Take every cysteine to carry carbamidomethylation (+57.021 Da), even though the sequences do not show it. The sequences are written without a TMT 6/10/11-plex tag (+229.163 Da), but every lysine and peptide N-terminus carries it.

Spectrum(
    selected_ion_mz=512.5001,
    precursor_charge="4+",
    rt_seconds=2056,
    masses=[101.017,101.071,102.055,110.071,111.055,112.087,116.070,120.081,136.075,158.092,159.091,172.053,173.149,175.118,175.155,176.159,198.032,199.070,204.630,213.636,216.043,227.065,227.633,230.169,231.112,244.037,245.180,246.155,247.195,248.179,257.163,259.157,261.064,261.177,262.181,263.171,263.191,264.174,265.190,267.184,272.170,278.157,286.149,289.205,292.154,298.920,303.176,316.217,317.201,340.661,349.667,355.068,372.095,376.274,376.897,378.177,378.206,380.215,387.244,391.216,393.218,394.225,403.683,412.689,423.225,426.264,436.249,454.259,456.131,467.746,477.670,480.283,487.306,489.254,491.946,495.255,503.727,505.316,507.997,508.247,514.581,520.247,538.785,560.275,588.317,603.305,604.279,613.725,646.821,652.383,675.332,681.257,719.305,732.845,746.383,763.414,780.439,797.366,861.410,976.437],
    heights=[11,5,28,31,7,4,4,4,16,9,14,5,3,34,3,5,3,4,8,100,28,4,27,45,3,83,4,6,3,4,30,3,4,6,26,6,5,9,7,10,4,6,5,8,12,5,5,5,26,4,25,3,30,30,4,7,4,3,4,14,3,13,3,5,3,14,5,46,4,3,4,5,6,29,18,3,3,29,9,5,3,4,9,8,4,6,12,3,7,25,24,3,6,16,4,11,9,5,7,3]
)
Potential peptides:
  SHEDGSEKDDWQR (0.99)
Formula: C80[13C]8H133N23[15N]2O31
Calculated monoisotopic mass: 2045.9808 Da
Mass error: -4.7 ppm
Intensity explained: 41%
Cleavages seen: 12 of 12
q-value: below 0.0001
Organism: Mus musculus
Residues whose order the peaks leave open: none
Assigned peaks: y1 175.118; y2 303.176; y3 489.254; y4 604.279; y5 719.305; y6++ 538.785; y7++ 603.305; y8++ 646.821; y9++ 675.332; y10++ 732.845; y11++ 797.366; b1 317.201; b2 454.259; b2++ 227.633; b3++ 292.154; b4++ 349.667; b5++ 378.177; b10+++ 520.247; y1-NH3 158.092; y2-NH3 286.149; b2-H2O 436.249; b4-H2O++ 340.661; b6-H2O++ 412.689; a1 289.205; a2 426.264; precursor-H2O++++ 507.997; precursor-NH3++++ 508.247; KDD internal 588.317; imm Q 101.071; imm E 102.055; imm H 110.071; imm R-NH3 112.087; imm W 159.091; whole tag 230.169

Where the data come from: The sample originates from Mus musculus. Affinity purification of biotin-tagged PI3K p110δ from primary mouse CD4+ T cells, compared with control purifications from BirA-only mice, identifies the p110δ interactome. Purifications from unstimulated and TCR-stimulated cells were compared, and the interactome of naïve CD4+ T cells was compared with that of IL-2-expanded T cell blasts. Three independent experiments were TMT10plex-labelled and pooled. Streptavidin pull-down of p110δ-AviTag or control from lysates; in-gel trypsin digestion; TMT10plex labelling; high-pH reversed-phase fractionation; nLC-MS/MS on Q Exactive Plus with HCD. Conditions of this sample: material: CD4+ T cell blasts; extract: streptavidin affinity purification; mixed: p110δ-AviTag vs control pull-down, unstimulated vs TCR-stimulated. The peptides come from proteins digested with trypsin. Instrument: Q Exactive Plus; fragmentation: HCD.